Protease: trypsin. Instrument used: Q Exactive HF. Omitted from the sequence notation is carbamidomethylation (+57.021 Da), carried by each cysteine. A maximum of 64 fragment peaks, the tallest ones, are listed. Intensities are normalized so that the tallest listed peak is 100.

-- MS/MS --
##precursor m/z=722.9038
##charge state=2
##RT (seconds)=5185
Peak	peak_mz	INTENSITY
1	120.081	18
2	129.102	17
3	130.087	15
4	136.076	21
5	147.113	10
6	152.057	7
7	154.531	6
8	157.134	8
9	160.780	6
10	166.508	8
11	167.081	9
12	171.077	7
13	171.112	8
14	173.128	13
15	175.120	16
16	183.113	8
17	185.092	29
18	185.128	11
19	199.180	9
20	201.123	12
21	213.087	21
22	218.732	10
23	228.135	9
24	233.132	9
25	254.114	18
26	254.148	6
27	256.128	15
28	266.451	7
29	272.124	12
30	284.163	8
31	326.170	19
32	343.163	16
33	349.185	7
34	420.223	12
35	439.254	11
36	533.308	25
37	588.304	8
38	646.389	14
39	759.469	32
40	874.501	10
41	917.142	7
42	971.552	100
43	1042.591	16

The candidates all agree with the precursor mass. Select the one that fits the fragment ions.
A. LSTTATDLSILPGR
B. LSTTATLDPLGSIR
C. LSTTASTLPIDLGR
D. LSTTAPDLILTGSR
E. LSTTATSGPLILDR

Which one? D, LSTTAPDLILTGSR.

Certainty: 0.99
Fragment ions:
mz,ion
173.128,a2
175.120,y1
183.113,b2-H2O
185.092,internal-PD-CO
201.123,b2
213.087,internal-PD
284.163,b3-H2O
326.170,internal-PDL
420.223,y4
439.254,internal-PDLI
533.308,y5
646.389,y6
759.469,y7
874.501,y8
971.552,y9
1042.591,y10